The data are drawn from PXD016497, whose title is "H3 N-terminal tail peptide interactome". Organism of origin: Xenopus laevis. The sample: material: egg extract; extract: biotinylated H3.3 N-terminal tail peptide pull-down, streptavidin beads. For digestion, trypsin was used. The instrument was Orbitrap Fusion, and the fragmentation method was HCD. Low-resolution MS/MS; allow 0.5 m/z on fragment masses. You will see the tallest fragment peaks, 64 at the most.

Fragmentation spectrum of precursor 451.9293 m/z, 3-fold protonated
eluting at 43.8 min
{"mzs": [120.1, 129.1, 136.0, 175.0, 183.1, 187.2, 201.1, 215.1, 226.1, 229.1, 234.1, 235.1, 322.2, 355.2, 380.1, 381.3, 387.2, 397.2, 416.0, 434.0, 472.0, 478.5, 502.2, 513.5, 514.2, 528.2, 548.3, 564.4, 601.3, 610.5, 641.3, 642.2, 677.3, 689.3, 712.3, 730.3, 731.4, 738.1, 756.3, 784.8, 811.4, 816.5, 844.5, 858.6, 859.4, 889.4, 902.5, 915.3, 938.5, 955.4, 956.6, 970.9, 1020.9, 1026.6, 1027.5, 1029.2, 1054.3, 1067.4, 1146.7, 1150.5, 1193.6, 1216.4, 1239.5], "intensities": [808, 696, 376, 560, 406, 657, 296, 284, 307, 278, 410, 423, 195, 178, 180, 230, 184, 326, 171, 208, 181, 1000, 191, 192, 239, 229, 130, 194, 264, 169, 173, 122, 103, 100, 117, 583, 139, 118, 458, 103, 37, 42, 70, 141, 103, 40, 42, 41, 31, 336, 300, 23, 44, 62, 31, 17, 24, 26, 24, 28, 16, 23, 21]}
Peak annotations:
478.5  y8^2
730.3  y6
175.0  y1
955.4  y8
201.1  a2
229.1  b2
601.3  y5
514.2  y9^2
502.2  y4
387.2  y3
858.6  y7
731.4  y6 isotope
712.3  y6-H2O
1026.6  y9
938.5  y8-NH3
1027.5  y9 isotope
ID: IDVAPKEVDVLR
Estimated probability: 0.99
Modified residues: none
Precursor mass error: -0.2 ppm
Matched intensity: 33%
Order taken from the database: I1-D2, V10-L11